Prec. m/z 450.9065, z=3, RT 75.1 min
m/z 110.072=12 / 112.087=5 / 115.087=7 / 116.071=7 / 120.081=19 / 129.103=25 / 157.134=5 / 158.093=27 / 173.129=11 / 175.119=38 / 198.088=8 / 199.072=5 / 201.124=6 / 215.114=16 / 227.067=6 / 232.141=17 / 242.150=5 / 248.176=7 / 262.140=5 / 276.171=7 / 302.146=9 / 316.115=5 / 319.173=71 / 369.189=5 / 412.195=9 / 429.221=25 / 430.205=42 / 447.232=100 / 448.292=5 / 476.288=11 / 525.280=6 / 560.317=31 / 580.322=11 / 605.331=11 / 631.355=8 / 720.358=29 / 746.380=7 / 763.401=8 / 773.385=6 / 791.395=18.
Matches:
1. KFSIEDALQSGR	99%
Matched intensity: 83%; Bond coverage: 9 of 11; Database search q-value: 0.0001; Protein: Periplakin (Ppl, Q9R269); Residues: 1717-1728; Organism: Mus musculus
Fragment matches:
m/z 110.072=12 <n/a> / 112.087=5 <imm(R-NH3)> / 115.087=7 <n/a> / 116.071=7 <n/a> / 120.081=19 <imm(F)> / 129.103=25 <n/a> / 157.134=5 <n/a> / 158.093=27 <y1-NH3> / 173.129=11 <internal SI-CO> / 175.119=38 <y1> / 198.088=8 <n/a> / 199.072=5 <n/a> / 201.124=6 <internal SI> / 215.114=16 <y2-NH3> / 227.067=6 <n/a> / 232.141=17 <y2> / 242.150=5 <internal LQ> / 248.176=7 <a2> / 262.140=5 <n/a> / 276.171=7 <b2> / 302.146=9 <y3-NH3> / 316.115=5 <internal EDA> / 319.173=71 <y3> / 369.189=5 <n/a> / 412.195=9 <n/a> / 429.221=25 <y4-H2O> / 430.205=42 <y4-NH3> / 447.232=100 <y4> / 448.292=5 <a4> / 476.288=11 <b4> / 525.280=6 <n/a> / 560.317=31 <y5> / 580.322=11 <n/a> / 605.331=11 <b5> / 631.355=8 <y6> / 720.358=29 <b6> / 746.380=7 <y7> / 763.401=8 <a7> / 773.385=6 <b7-H2O> / 791.395=18 <b7>.

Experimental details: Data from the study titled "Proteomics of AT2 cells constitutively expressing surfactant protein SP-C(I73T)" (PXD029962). The material is from Mus musculus. Digested with trypsin. For these measurements the instrument was Q Exactive HF and fragmentation was done by HCD.